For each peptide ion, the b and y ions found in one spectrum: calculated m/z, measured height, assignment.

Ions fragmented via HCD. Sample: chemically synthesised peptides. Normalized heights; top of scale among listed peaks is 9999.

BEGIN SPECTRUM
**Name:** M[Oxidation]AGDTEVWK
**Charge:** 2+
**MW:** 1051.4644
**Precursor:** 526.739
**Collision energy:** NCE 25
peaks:
147.1128 ... 1319 = y1;
219.0798 ... 3681 = b2;
276.1013 ... 280 = b3;
333.1921 ... 2407 = y2;
391.1282 ... 665 = b4;
432.2605 ... 818 = y3;
561.3031 ... 743 = y4;
621.2184 ... 363 = b6;
662.3508 ... 1489 = y5;
720.2869 ... 405 = b7;
777.3777 ... 1327 = y6;
834.3992 ... 9999 = y7;
905.4363 ... 3105 = y8
END SPECTRUM

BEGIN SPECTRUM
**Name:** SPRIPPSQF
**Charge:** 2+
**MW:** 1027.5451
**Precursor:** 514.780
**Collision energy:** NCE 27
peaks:
166.0863 ... 9999 = y1;
185.0921 ... 337 = b2;
276.1686 ... 6913 = b5²⁺;
294.1448 ... 1793 = y2;
324.6950 ... 2583 = b6²⁺;
341.1932 ... 1999 = b3;
368.2110 ... 2071 = b7²⁺;
432.2403 ... 3171 = b8²⁺;
454.2773 ... 8612 = b4;
471.2638 ... 296 = y8²⁺;
478.2296 ... 1286 = y4;
551.3300 ... 2793 = b5;
575.2824 ... 5092 = y5;
648.3828 ... 298 = b6;
688.3665 ... 499 = y6;
735.4148 ... 7392 = b7;
844.4676 ... 408 = y7;
863.4734 ... 5942 = b8
END SPECTRUM

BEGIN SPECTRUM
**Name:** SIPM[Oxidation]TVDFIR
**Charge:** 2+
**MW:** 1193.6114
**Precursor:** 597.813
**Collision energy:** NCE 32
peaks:
175.1190 ... 356 = y1;
201.1234 ... 394 = b2;
288.2030 ... 56 = y2;
435.2714 ... 878 = y3;
445.2115 ... 107 = b4;
449.2286 ... 161 = y7²⁺;
497.7549 ... 9999 = y8²⁺;
550.2984 ... 660 = y4;
649.3668 ... 734 = y5;
750.4145 ... 3110 = y6;
897.4499 ... 1172 = y7;
994.5026 ... 1556 = y8
END SPECTRUM

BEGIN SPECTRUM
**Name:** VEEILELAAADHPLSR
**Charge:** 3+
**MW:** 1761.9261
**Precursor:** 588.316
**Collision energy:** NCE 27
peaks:
175.1190 ... 214 = y1;
229.1183 ... 5385 = b2;
262.1510 ... 102 = y2;
305.1770 ... 242 = y5²⁺;
358.1609 ... 3423 = b3;
398.2090 ... 395 = y7²⁺;
433.7276 ... 1046 = y8²⁺;
469.2462 ... 2402 = y9²⁺;
471.2449 ... 991 = b4;
472.2878 ... 1748 = y4;
525.7881 ... 3137 = y10²⁺;
584.3290 ... 217 = b5;
590.3094 ... 4550 = y11²⁺;
609.3467 ... 1683 = y5;
646.8515 ... 8539 = y12²⁺;
703.3936 ... 3440 = y13²⁺;
713.3716 ... 193 = b6;
724.3737 ... 1008 = y6;
767.9149 ... 9999 = y14²⁺;
795.4108 ... 1555 = y7;
832.4361 ... 3342 = y15²⁺;
866.4479 ... 2190 = y8;
937.4850 ... 2218 = y9;
1050.5691 ... 1011 = y10;
1179.6117 ... 566 = y11;
1292.6957 ... 266 = y12
END SPECTRUM

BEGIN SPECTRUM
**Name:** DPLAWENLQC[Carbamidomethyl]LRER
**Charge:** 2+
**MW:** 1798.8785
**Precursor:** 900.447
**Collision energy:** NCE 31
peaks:
175.1190 ... 352 = y1;
213.0870 ... 121 = b2;
304.1616 ... 82 = y2;
326.1711 ... 265 = b3;
397.2082 ... 326 = b4;
544.7851 ... 226 = y8²⁺;
573.3467 ... 20 = y4;
583.2875 ... 117 = b5;
702.3461 ... 97 = y10²⁺;
712.3301 ... 94 = b6;
733.3774 ... 27 = y5;
737.8646 ... 203 = y11²⁺;
794.4067 ... 219 = y12²⁺;
826.3730 ... 67 = b7;
842.9330 ... 9999 = y13²⁺;
861.4360 ... 61 = y6;
939.4570 ... 21 = b8;
1088.5630 ... 121 = y8;
1217.6056 ... 99 = y9;
1403.6848 ... 52 = y10;
1474.7219 ... 21 = y11;
1625.7740 ... 56 = b13
END SPECTRUM

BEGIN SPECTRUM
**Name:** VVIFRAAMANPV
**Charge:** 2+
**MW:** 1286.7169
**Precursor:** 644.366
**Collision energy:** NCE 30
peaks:
199.1441 ... 908 = b2;
215.1390 ... 9999 = y2;
329.1819 ... 726 = y3;
757.4719 ... 775 = b7;
888.5124 ... 934 = b8;
959.5495 ... 1943 = b9;
1073.5924 ... 7104 = b10;
1089.5874 ... 672 = y10
END SPECTRUM

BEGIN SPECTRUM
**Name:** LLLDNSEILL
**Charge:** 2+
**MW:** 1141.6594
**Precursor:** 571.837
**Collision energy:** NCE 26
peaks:
132.1019 ... 7577 = y1;
227.1754 ... 3225 = b2;
245.1860 ... 7187 = y2;
785.4039 ... 7773 = b7;
898.4880 ... 9999 = b8
END SPECTRUM

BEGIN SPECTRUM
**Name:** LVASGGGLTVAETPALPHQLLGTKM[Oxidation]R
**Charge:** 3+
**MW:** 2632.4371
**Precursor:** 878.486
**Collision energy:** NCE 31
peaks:
175.1190 ... 3291 = y1;
213.1598 ... 9999 = b2;
284.1969 ... 1924 = b3;
485.2718 ... 895 = b6;
542.2933 ... 820 = b7;
551.2970 ... 650 = y4;
598.8320 ... 2934 = y10²⁺;
608.3185 ... 2396 = y5;
655.3741 ... 1584 = y11²⁺;
655.3774 ... 1584 = b8;
721.4025 ... 1511 = y6;
739.4190 ... 4087 = y13²⁺;
789.9429 ... 2597 = y14²⁺;
834.4866 ... 1371 = y7;
854.4642 ... 1763 = y15²⁺;
889.9827 ... 3877 = y16²⁺;
939.5169 ... 3654 = y17²⁺;
990.0408 ... 2890 = y18²⁺;
1099.6041 ... 724 = y9;
1103.6042 ... 795 = y21²⁺;
1132.1150 ... 1301 = y22²⁺;
1175.6310 ... 1571 = y23²⁺;
1196.6569 ... 6840 = y10;
1211.1495 ... 1495 = y24²⁺;
1477.8308 ... 2512 = y13
END SPECTRUM